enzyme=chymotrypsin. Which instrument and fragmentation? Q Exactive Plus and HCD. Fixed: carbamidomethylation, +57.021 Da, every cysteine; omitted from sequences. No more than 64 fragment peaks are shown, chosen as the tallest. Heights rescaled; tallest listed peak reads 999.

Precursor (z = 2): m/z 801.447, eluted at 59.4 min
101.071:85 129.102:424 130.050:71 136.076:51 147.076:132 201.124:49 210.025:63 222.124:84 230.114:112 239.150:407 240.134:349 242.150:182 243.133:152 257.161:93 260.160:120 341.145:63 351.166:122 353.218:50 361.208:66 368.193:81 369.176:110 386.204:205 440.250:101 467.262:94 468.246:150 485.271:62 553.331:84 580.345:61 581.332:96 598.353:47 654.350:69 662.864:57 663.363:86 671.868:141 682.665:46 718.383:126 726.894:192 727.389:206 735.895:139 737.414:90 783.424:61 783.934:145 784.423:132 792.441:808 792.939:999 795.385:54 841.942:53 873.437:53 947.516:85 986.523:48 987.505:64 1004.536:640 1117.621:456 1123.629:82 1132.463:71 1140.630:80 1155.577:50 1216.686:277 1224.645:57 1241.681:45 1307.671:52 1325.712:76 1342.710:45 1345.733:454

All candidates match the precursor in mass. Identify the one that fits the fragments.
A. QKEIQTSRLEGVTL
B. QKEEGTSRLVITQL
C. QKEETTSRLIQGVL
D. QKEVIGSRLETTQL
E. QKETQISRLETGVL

D, QKEVIGSRLETTQL. b and y ions matched in the spectrum: 6 for A, 11 for B, 6 for C, 16 for D and 6 for E.

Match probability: 99%
Assignments: a1 = 101.07, internal TQ = 230.11, b2-H2O = 239.15, b2-NH3 = 240.13, y2-H2O = 242.15, y2-NH3 = 243.13, b2 = 257.16, y2 = 260.16, y3 = 361.21, b3-H2O = 368.19, b3-NH3 = 369.18, b3 = 386.20, b4-H2O = 467.26, b4-NH3 = 468.25, b4 = 485.27, b5-H2O = 580.35, b5-NH3 = 581.33, b5 = 598.35, b12-H2O++ = 662.86, b12-NH3++ = 663.36, b12++ = 671.87, b13-H2O++ = 726.89, b13-NH3++ = 727.39, b13++ = 735.90, y13++ = 737.41, p-H2O++ = 792.44, p-NH3++ = 792.94, y8 = 947.52, y9-H2O = 986.52, y9-NH3 = 987.51, y9 = 1004.54, y10 = 1117.62, b10 = 1140.63, y11 = 1216.69, b11-NH3 = 1224.65, b11 = 1241.68, b12-NH3 = 1325.71, y12 = 1345.73